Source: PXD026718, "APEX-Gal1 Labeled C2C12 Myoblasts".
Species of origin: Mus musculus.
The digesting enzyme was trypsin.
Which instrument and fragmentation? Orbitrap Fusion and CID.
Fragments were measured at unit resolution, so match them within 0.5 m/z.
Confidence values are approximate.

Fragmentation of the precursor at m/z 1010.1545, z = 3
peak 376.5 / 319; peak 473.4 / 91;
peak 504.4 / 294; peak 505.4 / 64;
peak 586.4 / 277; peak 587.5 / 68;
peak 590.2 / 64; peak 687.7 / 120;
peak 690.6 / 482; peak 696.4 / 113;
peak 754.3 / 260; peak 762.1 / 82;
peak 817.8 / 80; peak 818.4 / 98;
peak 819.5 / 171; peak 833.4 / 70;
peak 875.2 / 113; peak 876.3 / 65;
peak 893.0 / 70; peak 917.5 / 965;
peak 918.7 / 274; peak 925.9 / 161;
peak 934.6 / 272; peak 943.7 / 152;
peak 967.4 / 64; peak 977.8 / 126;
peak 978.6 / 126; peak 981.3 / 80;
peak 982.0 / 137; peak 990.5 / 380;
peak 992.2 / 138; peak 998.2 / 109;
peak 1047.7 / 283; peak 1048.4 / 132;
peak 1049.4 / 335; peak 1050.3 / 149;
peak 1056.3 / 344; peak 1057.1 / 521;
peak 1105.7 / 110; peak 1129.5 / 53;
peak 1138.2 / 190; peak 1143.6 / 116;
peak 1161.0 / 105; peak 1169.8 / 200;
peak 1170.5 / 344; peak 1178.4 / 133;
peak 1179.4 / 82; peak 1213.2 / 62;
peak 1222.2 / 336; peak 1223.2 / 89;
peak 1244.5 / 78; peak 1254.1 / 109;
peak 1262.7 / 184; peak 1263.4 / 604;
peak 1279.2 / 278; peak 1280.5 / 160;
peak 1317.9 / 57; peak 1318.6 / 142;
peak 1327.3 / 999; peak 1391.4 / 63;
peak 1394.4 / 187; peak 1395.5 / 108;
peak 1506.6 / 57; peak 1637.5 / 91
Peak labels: b20++ 1327.3, b6 917.5, b19++ 1263.4, y3 690.6, b15++ 990.5, y15++ 1056.3, b18++ 1170.5, y18++ 1222.2, y6 1049.4, y1 376.5, y2 504.4, b3 586.4, y5 934.6, b5 or b11++ 754.3, y16++ 1138.2, y9 1394.4, y8-NH3 1262.7, y4 819.5, b14++ 925.9, y13++ 943.7, y6 isotope 1050.3, y7 1178.4, b8 1143.6, b10++ 696.4, b17++ 1105.7, b19-H2O++ 1254.1, y9 isotope 1395.5, b2 473.4, y11 1637.5, y10++ 762.1, y7 isotope 1179.4, b12++ 817.8, b9 1244.5, y12++ 893.0, b3 isotope 587.5, y7++ 590.2, y2 isotope 505.4, y18-H2O++ 1213.2, b11 1506.6
Best hit: DK[TMT6plex]LPAYPETFDQDTEDDEWQK[TMT6plex]
Certainty: 98%
Formula: C129[13C]8H200N28[15N]2O47; Theoretical neutral mass: 3027.4391 Da; Precursor mass error: +0.8 ppm; Explained intensity: 71%; Bonds covered: 16 of 20; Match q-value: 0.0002; From protein: Leucine-rich repeat-containing protein 17 (Lrrc17, Q9CXD9); Taxon: Mus musculus; Order taken from the database: D1-K2, P4-A5, P7-E8, D13-T14